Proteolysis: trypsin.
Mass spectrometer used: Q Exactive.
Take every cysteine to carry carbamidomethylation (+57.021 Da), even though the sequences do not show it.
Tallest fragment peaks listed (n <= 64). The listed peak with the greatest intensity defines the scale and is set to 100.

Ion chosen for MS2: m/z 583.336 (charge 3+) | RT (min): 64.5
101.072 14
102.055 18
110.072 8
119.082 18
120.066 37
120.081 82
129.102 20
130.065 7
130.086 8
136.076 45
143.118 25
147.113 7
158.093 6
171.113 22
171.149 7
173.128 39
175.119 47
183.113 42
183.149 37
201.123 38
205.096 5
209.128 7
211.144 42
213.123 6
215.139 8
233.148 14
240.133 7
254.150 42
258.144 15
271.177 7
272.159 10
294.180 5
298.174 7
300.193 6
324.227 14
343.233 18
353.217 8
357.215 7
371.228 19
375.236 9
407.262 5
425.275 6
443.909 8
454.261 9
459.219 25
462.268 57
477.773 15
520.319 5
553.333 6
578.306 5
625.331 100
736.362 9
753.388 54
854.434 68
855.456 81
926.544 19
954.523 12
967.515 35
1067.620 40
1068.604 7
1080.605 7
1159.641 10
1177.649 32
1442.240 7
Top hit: LSAVVTPLLTQYSSIR (secure)
Mods: none; Chemical formula: C79H134N20O24; Matched intensity: 65%; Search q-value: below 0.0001; Measured neutral mass: 1746.986 Da; Order not shown by the fragments: L1-S2, V5-T6, S14-I15
What each peak is: 175.119 is y1 | 375.236 is y3 | 462.268 is y4 | 625.331 is y5 | 753.388 is y6 | 854.434 is y7 | 967.515 is y8 | 1080.605 is y9 | 1177.649 is y10 | 201.123 is b2 | 272.159 is b3 | 371.228 is b4 | 158.093 is y1-NH3 | 271.177 is y2-NH3 | 736.362 is y6-NH3 | 1159.641 is y10-H2O | 183.113 is b2-H2O | 254.150 is b3-H2O | 353.217 is b4-H2O | 553.333 is b6-H2O | 173.128 is a2 | 343.233 is a4 | 143.118 is internal-AV-CO | 171.113 is internal-AV | 183.149 is internal-PL-CO | 211.144 is internal-PL | 215.139 is internal-LT | 240.133 is internal-SAV-H2O | 258.144 is internal-SAV | 298.174 is internal-VTP | 300.193 is internal-VVT | 324.227 is internal-PLL | 357.215 is internal-SAVV | 425.275 is internal-TPLL | 101.072 is imm. Q | 136.076 is imm. Y